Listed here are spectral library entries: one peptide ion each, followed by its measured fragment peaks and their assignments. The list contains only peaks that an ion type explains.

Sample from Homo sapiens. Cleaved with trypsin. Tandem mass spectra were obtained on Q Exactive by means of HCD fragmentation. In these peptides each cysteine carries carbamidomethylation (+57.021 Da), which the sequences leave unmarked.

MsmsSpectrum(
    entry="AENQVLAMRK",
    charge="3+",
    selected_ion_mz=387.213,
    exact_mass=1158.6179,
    peak_list=[(101.071,8.0,"Q immonium"),(102.055,36.4,"E immonium"),(104.053,13.5,"M immonium"),(129.102,29.8,"y1-H2O"),(130.086,5.2,"y1-NH3"),(147.113,7.8,"y1"),(173.092,64.2,"a2"),(175.090,18.0,"int. AM-CO"),(201.087,25.0,"b2"),(203.085,18.1,"int. AM"),(243.108,48.4,"int. NQ"),(253.149,5.9,"y4^2+"),(303.213,4.9,"y2"),(309.691,9.1,"y5^2+"),(315.129,5.6,"b3"),(342.176,10.0,"int. NQV"),(354.140,13.1,"int. ENQ-H2O"),(372.151,7.3,"int. ENQ"),(414.741,12.9,"y7-NH3^2+"),(434.254,18.8,"y3"),(443.188,16.0,"b4"),(471.763,5.5,"y8-NH3^2+"),(480.276,10.6,"y8^2+"),(488.265,5.4,"y4-NH3"),(505.290,86.2,"y4"),(535.791,5.1,"y9-H2O^2+"),(542.255,5.7,"b5"),(601.346,6.0,"y5-NH3"),(618.374,100.0,"y5"),(717.442,50.3,"y6"),(828.474,4.0,"y7-NH3"),(845.502,6.4,"y7")]
)
Confidence: confident

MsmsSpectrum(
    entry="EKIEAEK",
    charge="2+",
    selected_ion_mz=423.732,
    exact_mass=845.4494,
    peak_list=[(101.108,3.9,"K immonium"),(102.055,9.4,"a1"),(129.102,100.0,"y1-H2O"),(130.086,19.6,"y1-NH3"),(147.113,38.9,"y1"),(240.134,38.1,"b2-H2O"),(258.145,9.6,"b2"),(276.155,6.6,"y2"),(314.171,5.1,"int. IEA"),(347.192,19.7,"y3"),(350.697,7.1,"y6-NH3^2+"),(353.218,11.2,"b3-H2O"),(359.210,5.0,"y6^2+"),(414.724,38.0,"parent-H2O^2+"),(458.223,10.3,"y4-H2O"),(476.234,23.3,"y4"),(482.259,4.6,"b4-H2O"),(553.297,5.3,"b5-H2O"),(589.318,49.4,"y5")]
)
Confidence: confident

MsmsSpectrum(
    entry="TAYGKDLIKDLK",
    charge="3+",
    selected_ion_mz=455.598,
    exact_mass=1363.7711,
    peak_list=[(129.102,68.1,"y1-H2O"),(130.086,14.8,"y1-NH3"),(136.075,48.5,"Y immonium"),(145.097,100.0,"a2"),(147.113,30.6,"y1"),(173.092,29.9,"b2"),(186.123,16.5,"int. GK"),(201.123,19.3,"int. DL-CO"),(229.118,5.4,"int. DL"),(242.186,8.6,"y2-H2O"),(244.129,5.5,"int. KD"),(260.196,57.8,"y2"),(301.150,3.7,"int. GKD"),(349.186,3.1,"int. YGK"),(357.213,7.8,"y3-H2O"),(375.223,11.8,"y3"),(398.234,2.9,"y10^3+"),(414.233,3.7,"int. GKDL"),(464.213,8.5,"int. YGKD"),(470.296,7.2,"int. KDLI"),(485.306,3.6,"y4-H2O"),(486.807,6.9,"y8^2+"),(503.317,16.9,"y4"),(515.318,21.9,"y9^2+"),(553.297,3.5,"b10^2+"),(587.844,4.0,"y10-H2O^2+"),(596.849,37.0,"y10^2+"),(616.401,11.9,"y5"),(632.366,8.5,"y11^2+"),(636.298,3.5,"b6"),(729.484,9.6,"y6"),(749.380,4.1,"b7"),(826.501,3.2,"y7-H2O"),(844.512,24.9,"y7"),(972.606,3.0,"y8"),(1029.628,9.7,"y9")]
)
Confidence: confident